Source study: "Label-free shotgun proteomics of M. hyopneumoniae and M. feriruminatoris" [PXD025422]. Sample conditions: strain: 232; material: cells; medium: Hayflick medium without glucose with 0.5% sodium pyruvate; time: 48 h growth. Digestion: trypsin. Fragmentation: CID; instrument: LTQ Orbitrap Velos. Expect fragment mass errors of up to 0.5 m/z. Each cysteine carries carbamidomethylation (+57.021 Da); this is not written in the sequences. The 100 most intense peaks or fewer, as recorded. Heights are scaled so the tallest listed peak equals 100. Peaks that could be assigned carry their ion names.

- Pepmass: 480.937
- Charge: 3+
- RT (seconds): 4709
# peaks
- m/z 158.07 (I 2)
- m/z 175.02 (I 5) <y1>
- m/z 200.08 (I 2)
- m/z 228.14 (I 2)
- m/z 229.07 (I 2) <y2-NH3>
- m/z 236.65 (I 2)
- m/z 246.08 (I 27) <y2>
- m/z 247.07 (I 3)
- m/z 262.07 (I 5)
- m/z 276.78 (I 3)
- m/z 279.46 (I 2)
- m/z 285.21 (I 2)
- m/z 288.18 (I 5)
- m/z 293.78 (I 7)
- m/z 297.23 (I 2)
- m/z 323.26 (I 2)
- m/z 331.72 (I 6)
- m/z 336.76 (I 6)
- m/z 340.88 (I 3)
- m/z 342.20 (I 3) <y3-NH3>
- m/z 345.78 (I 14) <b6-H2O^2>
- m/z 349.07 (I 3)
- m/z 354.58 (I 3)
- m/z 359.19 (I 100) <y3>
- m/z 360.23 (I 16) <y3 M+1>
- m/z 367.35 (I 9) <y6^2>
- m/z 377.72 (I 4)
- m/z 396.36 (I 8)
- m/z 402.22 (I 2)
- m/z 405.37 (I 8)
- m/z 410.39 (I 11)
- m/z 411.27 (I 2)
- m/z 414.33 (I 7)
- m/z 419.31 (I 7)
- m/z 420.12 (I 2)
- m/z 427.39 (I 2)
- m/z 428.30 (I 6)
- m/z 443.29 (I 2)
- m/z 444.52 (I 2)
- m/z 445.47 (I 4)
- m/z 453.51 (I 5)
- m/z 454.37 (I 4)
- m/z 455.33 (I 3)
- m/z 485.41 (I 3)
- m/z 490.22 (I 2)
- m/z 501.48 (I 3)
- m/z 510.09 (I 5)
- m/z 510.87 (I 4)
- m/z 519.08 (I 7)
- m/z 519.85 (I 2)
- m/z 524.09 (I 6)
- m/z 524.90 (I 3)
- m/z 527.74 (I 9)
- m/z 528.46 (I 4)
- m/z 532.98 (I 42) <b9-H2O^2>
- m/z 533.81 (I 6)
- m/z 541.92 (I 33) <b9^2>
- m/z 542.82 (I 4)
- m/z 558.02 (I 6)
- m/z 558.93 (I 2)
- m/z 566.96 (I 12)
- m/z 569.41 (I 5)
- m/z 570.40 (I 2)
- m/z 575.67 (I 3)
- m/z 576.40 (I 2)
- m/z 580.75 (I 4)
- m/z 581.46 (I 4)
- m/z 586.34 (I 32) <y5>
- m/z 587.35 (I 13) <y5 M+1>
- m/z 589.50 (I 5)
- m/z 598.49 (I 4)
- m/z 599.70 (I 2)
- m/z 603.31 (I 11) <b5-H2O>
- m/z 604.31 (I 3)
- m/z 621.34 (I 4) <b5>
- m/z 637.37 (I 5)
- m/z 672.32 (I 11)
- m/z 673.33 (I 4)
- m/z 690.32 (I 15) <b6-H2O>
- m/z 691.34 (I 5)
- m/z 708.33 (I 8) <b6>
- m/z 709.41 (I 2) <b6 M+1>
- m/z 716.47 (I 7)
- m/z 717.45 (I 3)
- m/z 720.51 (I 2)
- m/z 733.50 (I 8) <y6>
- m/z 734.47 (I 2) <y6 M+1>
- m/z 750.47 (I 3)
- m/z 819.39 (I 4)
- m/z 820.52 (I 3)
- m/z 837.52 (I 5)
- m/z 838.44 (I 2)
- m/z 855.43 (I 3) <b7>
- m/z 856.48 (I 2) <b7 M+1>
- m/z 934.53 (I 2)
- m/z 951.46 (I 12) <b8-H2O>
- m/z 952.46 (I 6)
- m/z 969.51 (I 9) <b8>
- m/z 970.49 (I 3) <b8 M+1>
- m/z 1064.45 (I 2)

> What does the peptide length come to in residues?
The peptide has 12 residues.

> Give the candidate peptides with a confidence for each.
#1 EIHQLSFNILAR	99%

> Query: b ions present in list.
b5, b6, b7, b8 and b9.

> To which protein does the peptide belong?
Protein p97 cilium adhesin (P97, Q601L9, Mesomycoplasma hyopneumoniae), residues 671 to 682.

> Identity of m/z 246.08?
m/z 246.08 is labelled y2, which refers to the last 2 residues (AR), charge 1+.